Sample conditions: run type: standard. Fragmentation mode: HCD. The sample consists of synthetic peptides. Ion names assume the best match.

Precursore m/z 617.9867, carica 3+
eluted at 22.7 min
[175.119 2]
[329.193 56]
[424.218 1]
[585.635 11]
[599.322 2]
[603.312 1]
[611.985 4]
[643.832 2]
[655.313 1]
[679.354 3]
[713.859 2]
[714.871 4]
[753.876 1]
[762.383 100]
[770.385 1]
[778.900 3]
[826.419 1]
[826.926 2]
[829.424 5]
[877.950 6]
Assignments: 762.383 -> b14^2, 329.193 -> y3, 585.635 -> y16^3, 877.950 -> y16^2, 829.424 -> y15^2, 714.871 -> y13^2, 611.985 -> precursor-H2O^3, 778.900 -> y14^2, 679.354 -> y12^2, 599.322 -> b11^2, 175.119 -> y1, 643.832 -> y11^2, 655.313 -> y6, 770.385 -> y14-NH3^2, 424.218 -> b4, 753.876 -> b14-NH3^2
Candidate: PPTQAAYIAQRPNDPGR
Reliability: near certain, 99%
Calculated mass: 1850.9387 Da
Share of listed intensity explained: 97%
Precursor neutral mass: 1850.938 Da
Residues the ladder does not order: Y7-R11, P12-D14, P15-G16